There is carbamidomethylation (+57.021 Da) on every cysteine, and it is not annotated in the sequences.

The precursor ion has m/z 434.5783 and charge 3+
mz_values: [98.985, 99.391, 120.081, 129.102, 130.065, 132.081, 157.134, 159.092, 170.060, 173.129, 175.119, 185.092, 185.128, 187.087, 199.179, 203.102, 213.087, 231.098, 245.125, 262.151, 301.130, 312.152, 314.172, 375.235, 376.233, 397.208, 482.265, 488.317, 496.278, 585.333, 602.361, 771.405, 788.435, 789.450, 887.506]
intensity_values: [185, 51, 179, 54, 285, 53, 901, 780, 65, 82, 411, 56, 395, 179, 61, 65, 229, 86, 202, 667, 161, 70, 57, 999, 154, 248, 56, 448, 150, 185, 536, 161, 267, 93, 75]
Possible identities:
1. ALETVWNIISR - secure
Formula: C59H96N16O17
Calculated mass: 1300.7139 Da
Precursor mass error: -0.7 ppm
Share of listed intensity explained: 81%
Protein match: Methionine--tRNA ligase (metG, A0AAX1K2M5)
Protein's organism: Streptococcus mutans
Observed mass: 1300.713 Da
What each peak is:
| m/z | ion |
|---|---|
| 157.13 | a2 |
| 159.09 | immonium W |
| 175.12 | y1 |
| 185.13 | b2 |
| 203.10 | int ET-CO |
| 213.09 | int ET-H2O |
| 231.10 | int ET |
| 245.13 | y2-NH3 |
| 262.15 | y2 |
| 301.13 | int WN |
| 314.17 | b3 |
| 375.24 | y3 |
| 397.21 | b4-H2O |
| 488.32 | y4 |
| 496.28 | b5-H2O |
| 585.33 | y5-NH3 |
| 602.36 | y5 |
| 771.41 | y6-NH3 |
| 788.44 | y6 |
| 887.51 | y7 |

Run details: Taxonomy: Streptococcus mutans serotype C. Experimental condition: material: cytoplasmic membrane; medium: Terleckyj defined medium; genotype: srtA deletion. The digest was prepared with trypsin. The spectra were recorded on Q Exactive HF.